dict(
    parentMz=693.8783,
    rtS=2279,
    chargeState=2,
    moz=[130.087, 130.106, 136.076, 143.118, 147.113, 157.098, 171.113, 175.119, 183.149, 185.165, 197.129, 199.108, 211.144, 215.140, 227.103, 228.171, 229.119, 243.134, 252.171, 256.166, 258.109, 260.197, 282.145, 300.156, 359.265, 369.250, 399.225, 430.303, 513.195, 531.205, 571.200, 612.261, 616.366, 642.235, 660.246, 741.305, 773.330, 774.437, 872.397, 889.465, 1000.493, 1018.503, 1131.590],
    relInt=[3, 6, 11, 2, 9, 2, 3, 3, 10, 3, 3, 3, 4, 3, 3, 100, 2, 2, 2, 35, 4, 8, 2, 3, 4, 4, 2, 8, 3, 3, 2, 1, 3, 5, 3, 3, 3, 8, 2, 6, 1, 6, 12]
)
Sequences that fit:
- [+57.0215]-VVIEDGTGEAVLK | 85%
Mods: carbamidomethylation on the N-terminus
Monoisotopic mass: 1385.7402 Da
Bond coverage: 10 of 12
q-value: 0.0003
Organism: Equus caballus
Fragment assignments: 130.087 y1-NH3; 143.118 int(AV-CO); 147.113 y1; 157.098 b1; 171.113 int(AV); 215.140 int(IE-CO); 228.171 a2; 243.134 int(IE); 256.166 b2; 258.109 int(GEA); 260.197 y2; 282.145 int(EAV-H2O); 300.156 int(EAV); 359.265 y3; 369.250 b3; 430.303 y4; 616.366 y6; 774.437 y8; 889.465 y9; 1000.493 y10-H2O; 1018.503 y10; 1131.590 y11

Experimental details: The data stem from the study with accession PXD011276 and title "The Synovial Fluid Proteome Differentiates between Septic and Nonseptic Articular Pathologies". Origin (species): Equus caballus. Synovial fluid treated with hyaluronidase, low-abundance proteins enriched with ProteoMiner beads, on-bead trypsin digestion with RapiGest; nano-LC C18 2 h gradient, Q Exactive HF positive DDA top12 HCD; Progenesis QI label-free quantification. Experimental condition: material: synovial fluid; health: healthy; collection: post mortem, abattoir; extract: ProteoMiner low-abundance protein enrichment, on-bead tryptic digest. The proteins had been digested by trypsin.